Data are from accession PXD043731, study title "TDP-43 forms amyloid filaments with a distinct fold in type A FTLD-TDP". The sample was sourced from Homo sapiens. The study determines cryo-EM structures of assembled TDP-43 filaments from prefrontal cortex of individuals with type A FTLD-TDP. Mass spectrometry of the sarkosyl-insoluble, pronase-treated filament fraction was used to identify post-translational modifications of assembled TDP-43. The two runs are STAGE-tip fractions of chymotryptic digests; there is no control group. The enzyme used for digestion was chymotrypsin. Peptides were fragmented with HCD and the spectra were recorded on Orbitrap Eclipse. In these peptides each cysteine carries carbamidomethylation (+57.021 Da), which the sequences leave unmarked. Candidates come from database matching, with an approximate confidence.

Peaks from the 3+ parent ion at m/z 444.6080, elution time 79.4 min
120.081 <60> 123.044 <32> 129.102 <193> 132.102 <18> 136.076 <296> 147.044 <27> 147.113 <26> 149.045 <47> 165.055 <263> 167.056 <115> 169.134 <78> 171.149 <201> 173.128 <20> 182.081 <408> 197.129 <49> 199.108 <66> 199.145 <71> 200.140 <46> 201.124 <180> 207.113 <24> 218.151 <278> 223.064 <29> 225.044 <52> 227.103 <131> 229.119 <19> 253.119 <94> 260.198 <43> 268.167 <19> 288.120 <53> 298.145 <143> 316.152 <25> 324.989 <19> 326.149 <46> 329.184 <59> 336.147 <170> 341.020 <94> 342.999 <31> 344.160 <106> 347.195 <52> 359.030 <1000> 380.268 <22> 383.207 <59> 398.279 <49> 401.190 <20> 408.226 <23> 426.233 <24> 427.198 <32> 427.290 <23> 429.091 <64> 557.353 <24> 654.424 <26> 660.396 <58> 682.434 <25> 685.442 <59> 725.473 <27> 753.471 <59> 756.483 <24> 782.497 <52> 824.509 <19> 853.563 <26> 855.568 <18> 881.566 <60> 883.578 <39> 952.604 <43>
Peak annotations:
- 182.081: y1 +Y
- 253.119: y2 +A
- 199.145: b2 +VV
- 398.279: b4 +KA
- 883.578: b8
- 380.268: b4-18
- 171.149: a2
- 268.167: internal-PVA
- 682.434: internal-PKLFPV
- 120.081: imm F
- 136.076: imm Y
Top hit: VVKAPKLFPVAY (confidence 0.90)
PTMs: none; Formula: C67H106N14O14; Theoretical neutral mass: 1330.8013 Da; Precursor error: +0.7 ppm; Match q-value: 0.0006; Source protein: SEC14-like protein 2 (SEC14L2, O76054); Residues whose order the peaks leave open: K3-A4, P5-F8, P9-V10